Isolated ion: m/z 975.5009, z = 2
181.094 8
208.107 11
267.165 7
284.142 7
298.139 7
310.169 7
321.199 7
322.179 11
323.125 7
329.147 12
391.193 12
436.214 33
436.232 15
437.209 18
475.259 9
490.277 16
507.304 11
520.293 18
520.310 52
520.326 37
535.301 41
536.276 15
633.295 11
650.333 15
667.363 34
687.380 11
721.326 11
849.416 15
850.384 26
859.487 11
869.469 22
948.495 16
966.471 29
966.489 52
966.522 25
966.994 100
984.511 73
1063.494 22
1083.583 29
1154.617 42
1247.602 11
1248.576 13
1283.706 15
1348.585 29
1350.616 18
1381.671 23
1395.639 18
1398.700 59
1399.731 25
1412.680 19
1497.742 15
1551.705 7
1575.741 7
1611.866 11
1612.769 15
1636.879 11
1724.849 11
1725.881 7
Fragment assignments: 520.31 is y4; 869.47 is y7 +TTF; 984.51 is y8 +D; 1083.58 is y9 +V; 1154.62 is y10 +A; 1398.70 is y12 +DE; 1497.74 is y13 +V; 1724.85 is y15 +IN; 966.49 is b9; 1381.67 is y12-17; 208.11 is b2-18; 322.18 is b3-17; 436.21 is b4-17; 849.42 is b8-18; 850.38 is b8-17; 948.50 is b9-18; 1063.49 is b10-18; 1412.68 is b13-18; 966.99 is precursor-17^2; 329.15 is int(NVD)
Top hit: QPINVDEAVDTTFPLYK
Certainty: almost certain, 99%
Lower-ranked matches: none in contention
Elemental formula: C89H136N20O29
Calculated mass: 1948.9782 Da
Cleavages seen: 8 of 16
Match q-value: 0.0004
Source protein: Vacuolar sorting protein/ubiquitin receptor vps23 (D915_004672, A0A4E0R7K2)
Position in protein: 343-359

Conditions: Species: Fasciola hepatica. Experimental condition: material: extracellular vesicles from excretory-secretory products; time: adult stage, 5 h culture; extract: gravity flow dialysis isolation. Proteins were digested with trypsin.